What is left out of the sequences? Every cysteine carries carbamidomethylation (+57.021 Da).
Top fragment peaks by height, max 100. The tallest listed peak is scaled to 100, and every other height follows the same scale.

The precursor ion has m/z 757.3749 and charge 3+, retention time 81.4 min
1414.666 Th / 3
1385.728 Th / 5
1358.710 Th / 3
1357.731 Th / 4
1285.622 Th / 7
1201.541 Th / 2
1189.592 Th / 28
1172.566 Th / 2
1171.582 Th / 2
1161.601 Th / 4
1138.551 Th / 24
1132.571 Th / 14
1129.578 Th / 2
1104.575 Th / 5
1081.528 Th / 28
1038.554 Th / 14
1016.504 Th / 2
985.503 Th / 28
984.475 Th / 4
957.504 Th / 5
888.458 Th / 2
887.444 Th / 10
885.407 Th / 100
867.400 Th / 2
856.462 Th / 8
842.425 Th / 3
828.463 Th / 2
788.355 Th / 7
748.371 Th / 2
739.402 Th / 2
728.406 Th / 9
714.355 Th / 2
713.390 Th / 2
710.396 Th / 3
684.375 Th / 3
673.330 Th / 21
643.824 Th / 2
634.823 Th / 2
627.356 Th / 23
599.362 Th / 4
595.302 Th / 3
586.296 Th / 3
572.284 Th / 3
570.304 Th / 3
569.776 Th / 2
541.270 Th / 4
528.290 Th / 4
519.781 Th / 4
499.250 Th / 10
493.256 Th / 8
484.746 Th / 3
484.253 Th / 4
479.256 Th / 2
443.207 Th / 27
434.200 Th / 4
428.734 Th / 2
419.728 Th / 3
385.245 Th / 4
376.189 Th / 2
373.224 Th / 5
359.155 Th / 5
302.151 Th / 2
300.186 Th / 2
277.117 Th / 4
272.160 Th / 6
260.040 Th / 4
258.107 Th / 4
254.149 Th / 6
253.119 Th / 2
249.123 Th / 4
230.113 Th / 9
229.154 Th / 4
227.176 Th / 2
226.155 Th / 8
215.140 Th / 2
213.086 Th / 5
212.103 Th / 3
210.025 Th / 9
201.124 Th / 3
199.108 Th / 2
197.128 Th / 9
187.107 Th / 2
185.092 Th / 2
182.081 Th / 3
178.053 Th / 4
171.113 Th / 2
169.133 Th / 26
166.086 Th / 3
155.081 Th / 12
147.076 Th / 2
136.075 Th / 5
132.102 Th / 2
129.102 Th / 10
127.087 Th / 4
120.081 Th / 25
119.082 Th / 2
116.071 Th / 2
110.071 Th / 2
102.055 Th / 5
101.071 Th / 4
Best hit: SVRNAVTQEFGPVPDTARYY (0.99)
Theoretical neutral mass: 2269.1127 Da | Precursor mass error: -4.3 ppm | Cleavages seen: 14 of 19 | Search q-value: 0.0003 | Protein: Aconitate hydratase, mitochondrial (ACO2, Q99798) | Residues: 631-650 | Organism: Homo sapiens | Specificity: one end was not made by the enzyme
Fragment annotation: imm. Q 101.071, imm. E 102.055, imm. F 120.081, GP-CO internal 127.087, imm. Y 136.075, GP internal 155.081, PV-CO internal 169.133, AV internal 171.113, y(1)+ 182.081, PD-CO internal 185.092, b(2)+ 187.107, PV internal 197.128, VT internal 201.124, TQ-H2O internal 212.103, PD internal 213.086, TQ internal 230.113, EF-CO internal 249.123, GPV internal 254.149, QE internal 258.107, AVT internal 272.160, EF internal 277.117, FGP internal 302.151, TQE internal 359.155, b(8)-H2O++ 419.728, b(8)++ 428.734, y(7)-H2O++ 434.200, y(7)++ 443.207, b(9)-H2O++ 484.253, b(9)-NH3++ 484.746, b(9)++ 493.256, b(5)+ 528.290, y(9)++ 541.270, y(10)++ 569.776, y(4)+ 572.284, b(11)-H2O++ 586.296, b(11)++ 595.302, a(6)+ 599.362, b(6)+ 627.356, b(12)-H2O++ 634.823, b(12)++ 643.824, y(5)+ 673.330, b(7)-H2O+ 710.396, b(7)+ 728.406, y(6)+ 788.355, a(8)+ 828.463, b(8)+ 856.462, y(7)-H2O+ 867.400, y(7)+ 885.407, a(9)+ 957.504, y(8)+ 984.475, b(9)+ 985.503, y(9)+ 1081.528, a(10)+ 1104.575, b(10)+ 1132.571, y(10)+ 1138.551, a(11)+ 1161.601, b(11)-H2O+ 1171.582, b(11)-NH3+ 1172.566, b(11)+ 1189.592, y(11)+ 1285.622, b(13)+ 1385.728, y(12)+ 1414.666

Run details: Origin (species): Homo sapiens. Sarkosyl-insoluble filaments, HFIP disassembly, urea, reduction/alkylation, chymotrypsin digestion, STAGE-tip fractionation (5-60% MeCN), nanoLC C18, Q Exactive Plus, DDA top15. Recorded for this sample: material: prefrontal cortex, sarkosyl-insoluble filament extract; clinical group: FTLD-TDP type C; extract: sarkosyl-insoluble, chymotrypsin digest; fraction: 1. The protein sample was treated with chymotrypsin for digestion. Fragmentation: HCD; instrument: Q Exactive Plus.